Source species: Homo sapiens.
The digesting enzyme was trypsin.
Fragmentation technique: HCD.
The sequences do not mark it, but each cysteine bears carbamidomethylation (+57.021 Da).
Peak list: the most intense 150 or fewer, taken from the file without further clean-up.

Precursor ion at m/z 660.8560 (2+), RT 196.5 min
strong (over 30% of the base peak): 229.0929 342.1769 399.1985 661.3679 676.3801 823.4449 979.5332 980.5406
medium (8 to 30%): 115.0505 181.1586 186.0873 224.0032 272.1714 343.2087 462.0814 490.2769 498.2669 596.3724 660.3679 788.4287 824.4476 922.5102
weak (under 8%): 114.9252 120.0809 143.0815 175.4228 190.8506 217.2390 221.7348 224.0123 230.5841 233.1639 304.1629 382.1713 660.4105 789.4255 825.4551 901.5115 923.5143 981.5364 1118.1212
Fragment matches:
b1 115.0505
F immonium 120.0809
b2 229.0929
y2 272.1714
int(GVF) 304.1629
b3 342.1769
y3 343.2087
b4-NH3 382.1713
b4 399.1985
y4 490.2769
b5 498.2669
y6 676.3801
y7 823.4449
y7+i 824.4476
y7+2i 825.4551
y8 922.5102
y8+i 923.5143
y9 979.5332
y9+i 980.5406
y9+2i 981.5364
Candidate: [Carbamyl]-ANLGVFSVFAPR
Certainty: 0.99
Precursor mass error: -0.9 ppm
Intensity explained: 76%
Species: Homo sapiens
Order not fixed by the main ion series: S7-V8, P11-R12